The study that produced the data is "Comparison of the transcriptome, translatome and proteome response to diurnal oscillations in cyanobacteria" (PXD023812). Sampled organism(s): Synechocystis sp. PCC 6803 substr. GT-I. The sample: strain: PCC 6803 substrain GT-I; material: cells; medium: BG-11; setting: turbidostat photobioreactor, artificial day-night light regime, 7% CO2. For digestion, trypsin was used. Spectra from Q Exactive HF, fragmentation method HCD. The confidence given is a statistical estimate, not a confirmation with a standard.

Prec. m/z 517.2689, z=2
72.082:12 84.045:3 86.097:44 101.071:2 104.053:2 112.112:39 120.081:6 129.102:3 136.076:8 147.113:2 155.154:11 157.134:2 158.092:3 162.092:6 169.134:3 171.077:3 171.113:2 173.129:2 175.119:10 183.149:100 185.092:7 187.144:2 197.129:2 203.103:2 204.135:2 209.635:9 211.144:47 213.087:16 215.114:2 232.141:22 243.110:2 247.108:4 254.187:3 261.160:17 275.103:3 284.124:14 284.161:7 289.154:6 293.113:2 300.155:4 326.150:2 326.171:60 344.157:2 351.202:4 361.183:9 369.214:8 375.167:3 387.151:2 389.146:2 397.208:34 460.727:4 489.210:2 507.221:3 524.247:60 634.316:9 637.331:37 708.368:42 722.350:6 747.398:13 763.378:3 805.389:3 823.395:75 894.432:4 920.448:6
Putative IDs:
1) [+26.0157]-LADAIYEGR	moderate, 80%
What each peak is:
mz,ion
84.045,imm(E-H2O)
86.097,imm(L/I)
112.112,a1
136.076,imm(Y)
158.092,y1-NH3
175.119,y1
183.149,a2
211.144,b2
215.114,y2-NH3
232.141,y2
275.103,internal YE-H2O
293.113,internal YE
300.155,internal DAI
326.171,b3
344.157,y3-NH3
361.183,y3
369.214,a4
397.208,b4
507.221,y4-NH3
524.247,y4
637.331,y5
708.368,y6
805.389,y7-H2O
823.395,y7
894.432,y8